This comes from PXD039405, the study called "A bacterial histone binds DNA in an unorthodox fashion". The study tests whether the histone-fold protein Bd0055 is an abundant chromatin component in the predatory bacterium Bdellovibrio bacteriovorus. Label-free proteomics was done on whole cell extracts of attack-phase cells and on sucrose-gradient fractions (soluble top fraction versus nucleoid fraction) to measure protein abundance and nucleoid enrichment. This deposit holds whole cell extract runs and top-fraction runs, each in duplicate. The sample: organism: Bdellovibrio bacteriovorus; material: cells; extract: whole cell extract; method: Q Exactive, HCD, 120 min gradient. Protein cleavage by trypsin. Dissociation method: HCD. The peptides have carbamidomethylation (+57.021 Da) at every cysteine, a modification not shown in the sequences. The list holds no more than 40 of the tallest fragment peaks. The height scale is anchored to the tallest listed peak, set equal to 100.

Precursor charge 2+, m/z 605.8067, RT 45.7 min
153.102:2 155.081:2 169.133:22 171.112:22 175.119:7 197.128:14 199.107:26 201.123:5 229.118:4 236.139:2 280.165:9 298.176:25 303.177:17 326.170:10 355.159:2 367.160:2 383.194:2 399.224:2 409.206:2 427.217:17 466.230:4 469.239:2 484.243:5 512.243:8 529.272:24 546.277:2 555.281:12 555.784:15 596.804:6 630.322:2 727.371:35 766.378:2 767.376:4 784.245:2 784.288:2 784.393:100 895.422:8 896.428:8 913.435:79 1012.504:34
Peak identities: y1 (175.119) | y2 (303.177) | y4 (529.272) | y5 (630.322) | y6 (727.371) | y7 (784.393) | y8 (913.435) | y9 (1012.504) | y10^2 (555.281) | b2 (199.107) | b3 (298.176) | b4 (427.217) | b5 (484.243) | y4-NH3 (512.243) | y7-H2O (766.378) | y8-H2O (895.422) | y10-H2O^2 (546.277) | b3-H2O (280.165) | b4-H2O (409.206) | b5-H2O (466.230) | a2 (171.112) | a4 (399.224) | parent-H2O^2 (596.804) | internal GP (155.081) | internal PV-CO (169.133) | internal PV (197.128) | internal VE-CO (201.123) | internal VE (229.118) | internal PVE (326.170) | internal PEQ (355.159) | internal PVEG (383.194) | y10^2 isotope (555.784) | y8-H2O isotope (896.428)
Proposed sequence: TPVEGPTPEQR (confidence 0.99)
PTMs: none; Precursor error: -0.1 ppm; Share of listed intensity explained: 97%; Backbone bonds with an ion: 9 of 10; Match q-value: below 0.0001; Taxon: Bdellovibrio bacteriovorus; Measured neutral mass: 1209.599 Da; Order not shown by the fragments: P8-E9